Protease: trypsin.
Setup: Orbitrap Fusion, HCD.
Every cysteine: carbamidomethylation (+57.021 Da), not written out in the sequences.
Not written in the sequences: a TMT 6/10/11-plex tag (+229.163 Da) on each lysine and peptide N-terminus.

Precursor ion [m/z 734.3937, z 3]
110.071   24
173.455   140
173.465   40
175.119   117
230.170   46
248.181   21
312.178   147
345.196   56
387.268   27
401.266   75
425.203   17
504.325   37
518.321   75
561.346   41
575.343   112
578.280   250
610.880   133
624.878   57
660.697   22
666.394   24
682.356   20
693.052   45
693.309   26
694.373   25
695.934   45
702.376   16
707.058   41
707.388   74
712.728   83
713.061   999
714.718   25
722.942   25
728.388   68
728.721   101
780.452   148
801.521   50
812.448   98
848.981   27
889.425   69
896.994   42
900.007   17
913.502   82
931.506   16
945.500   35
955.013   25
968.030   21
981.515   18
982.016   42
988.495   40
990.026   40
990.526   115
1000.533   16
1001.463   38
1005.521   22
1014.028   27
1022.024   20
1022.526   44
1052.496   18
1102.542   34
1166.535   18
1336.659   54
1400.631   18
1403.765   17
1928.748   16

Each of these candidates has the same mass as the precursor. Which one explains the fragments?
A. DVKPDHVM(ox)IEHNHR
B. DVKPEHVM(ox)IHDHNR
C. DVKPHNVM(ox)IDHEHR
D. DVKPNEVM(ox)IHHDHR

Candidate C: DVKPHNVM(ox)IDHEHR. Number of matched b and y ions: 8 for A, 6 for B, 15 for C and 9 for D.

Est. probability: 0.99
Annotated peaks:
- 175.119: y1
- 312.178: y2
- 578.280: y4
- 693.309: y5
- 1052.496: y8
- 1166.535: y9
- 345.196: b1
- 801.521: b3
- 401.266: b3++
- 518.321: b5++
- 575.343: b6++
- 624.878: b7++
- 812.448: b10++
- 945.500: b12++
- 1014.028: b13++
- 889.425: y7-CH4SO
- 988.495: y8-CH4SO
- 1102.542: y9-CH4SO
- 1336.659: y11-CH4SO
- 1005.521: b13-NH3++
- 713.061: p-CH4SO+++
- 728.388: p-H2O+++
- 728.721: p-NH3+++
- 110.071: immonium H
- 230.170: tag ion